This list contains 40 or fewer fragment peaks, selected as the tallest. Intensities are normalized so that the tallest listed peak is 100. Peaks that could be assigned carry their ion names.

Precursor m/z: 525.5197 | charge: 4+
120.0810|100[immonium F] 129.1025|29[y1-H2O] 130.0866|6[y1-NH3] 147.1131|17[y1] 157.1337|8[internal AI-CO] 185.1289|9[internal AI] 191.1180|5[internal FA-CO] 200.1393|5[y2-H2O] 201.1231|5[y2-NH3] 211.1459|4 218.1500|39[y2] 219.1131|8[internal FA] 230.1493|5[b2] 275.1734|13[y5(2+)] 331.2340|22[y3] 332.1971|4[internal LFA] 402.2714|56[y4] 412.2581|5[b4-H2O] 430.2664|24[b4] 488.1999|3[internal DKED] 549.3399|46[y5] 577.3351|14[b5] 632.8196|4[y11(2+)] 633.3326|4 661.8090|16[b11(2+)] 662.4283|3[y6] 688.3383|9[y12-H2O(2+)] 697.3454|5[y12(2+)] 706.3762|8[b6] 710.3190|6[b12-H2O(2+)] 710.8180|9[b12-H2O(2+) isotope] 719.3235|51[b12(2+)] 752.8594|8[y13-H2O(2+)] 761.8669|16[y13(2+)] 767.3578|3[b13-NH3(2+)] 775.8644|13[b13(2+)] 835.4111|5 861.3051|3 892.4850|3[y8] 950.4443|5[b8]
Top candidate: KTSLFEEDKEDDLFAIAK, firm, 99%
Modifications: none; Theoretical neutral mass: 2098.0470 Da; Matched intensity: 97%; Bonds covered: 14 of 17; Observed mass: 2098.050 Da; Stretches of unproven order: K1-T2, S3-L4, K9-E10

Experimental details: Conditions of this sample: run type: standard. The experiment used HCD for fragmentation. Source: synthetic peptides.